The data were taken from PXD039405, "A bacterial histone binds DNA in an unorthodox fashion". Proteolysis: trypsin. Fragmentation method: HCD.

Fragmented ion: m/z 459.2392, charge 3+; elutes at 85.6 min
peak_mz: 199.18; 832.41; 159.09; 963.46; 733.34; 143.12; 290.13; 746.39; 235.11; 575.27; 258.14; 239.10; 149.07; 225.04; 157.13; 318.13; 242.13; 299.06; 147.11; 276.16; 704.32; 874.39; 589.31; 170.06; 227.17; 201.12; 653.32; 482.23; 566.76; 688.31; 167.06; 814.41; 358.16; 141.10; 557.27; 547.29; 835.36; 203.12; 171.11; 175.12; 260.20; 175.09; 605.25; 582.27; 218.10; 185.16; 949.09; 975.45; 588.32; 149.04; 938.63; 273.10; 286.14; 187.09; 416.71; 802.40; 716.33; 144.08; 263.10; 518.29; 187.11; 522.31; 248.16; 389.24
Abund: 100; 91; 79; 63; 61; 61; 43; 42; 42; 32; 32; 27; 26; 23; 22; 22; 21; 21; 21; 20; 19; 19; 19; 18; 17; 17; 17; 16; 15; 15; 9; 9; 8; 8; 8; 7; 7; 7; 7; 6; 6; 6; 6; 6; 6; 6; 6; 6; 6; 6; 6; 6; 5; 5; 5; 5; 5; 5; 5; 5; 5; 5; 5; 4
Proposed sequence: LIWMVGERDEK (99%)
Modifications: none
Theoretical neutral mass: 1374.6966 Da
Matched intensity: 52%
Backbone bonds with an ion: 7 of 10
Measured neutral mass: 1374.696 Da
Order taken from the database: G6-E7, R8-D9
Peaks accounted for:
y1+ +K: 147.11
y2+ +E: 276.16
y4+ +RD: 547.29
y6+ +GE: 733.34
y7+ +V: 832.41
y7++: 416.71
y8+ +M: 963.46
y8++: 482.23
y9++ +W: 575.27
b2+ +LI: 227.17
y2-H2O+: 258.14
y3-H2O++: 187.09
y6-NH3+: 716.33
y7-H2O+: 814.41
y9-NH3++: 566.76
a2+: 199.18
int(WM-CO): 290.13
int(WM): 318.13
imm. W: 159.09
Probable second peptide in the scan: GIDLELEK, charge 2, m/z 458.75; its peaks: b2+ 171.11, b3+ 286.14, y3+ 389.24, y4+ 518.29, y6+ 746.39